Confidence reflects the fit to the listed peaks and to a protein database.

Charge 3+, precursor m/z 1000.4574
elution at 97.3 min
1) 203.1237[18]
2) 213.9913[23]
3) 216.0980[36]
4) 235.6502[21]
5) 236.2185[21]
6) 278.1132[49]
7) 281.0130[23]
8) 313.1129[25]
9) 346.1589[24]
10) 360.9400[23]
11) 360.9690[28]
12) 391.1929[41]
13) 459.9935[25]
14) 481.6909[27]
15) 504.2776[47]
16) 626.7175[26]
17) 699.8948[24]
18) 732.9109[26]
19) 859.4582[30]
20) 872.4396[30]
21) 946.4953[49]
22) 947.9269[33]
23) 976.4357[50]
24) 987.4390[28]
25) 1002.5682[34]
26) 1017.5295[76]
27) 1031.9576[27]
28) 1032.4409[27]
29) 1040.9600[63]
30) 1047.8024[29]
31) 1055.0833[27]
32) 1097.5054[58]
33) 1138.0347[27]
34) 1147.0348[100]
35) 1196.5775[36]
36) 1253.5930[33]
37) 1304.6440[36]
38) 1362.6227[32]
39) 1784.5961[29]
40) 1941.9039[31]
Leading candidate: YNDTNVVIEGHTDNTGTEASNQILSER with a sodium ion in place of a proton (+21.982 Da) (unlocalised)
Match confidence: fairly high, 90%
Protein: OmpA family protein (CT1353, Q8KCR0) | Protein positions: 139-165 | Neutral mass: 2998.350 Da
Identified fragments:
391.1929 → y3
504.2776 → y4
859.4582 → y7
946.4953 → y8
1017.5295 → y9
1304.6440 → y12
947.9269 → y17(2+)
976.4357 → y18(2+)
1040.9600 → y19(2+)
1097.5054 → y20(2+)
1147.0348 → y21(2+)
1196.5775 → y22(2+)
1253.5930 → y23(2+)
278.1132 → b2
1031.9576 → y19-H2O(2+)
1032.4409 → y19-NH3(2+)
1138.0347 → y21-H2O(2+)
216.0980 → internal TN

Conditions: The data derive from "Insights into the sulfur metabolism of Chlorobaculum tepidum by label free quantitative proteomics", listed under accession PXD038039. The analysed material came from Chlorobaculum tepidum TLS. Recorded for this sample: material: whole cell lysate; time: 40 hours post incubation. Digest: trypsin. Fragmentation: HCD.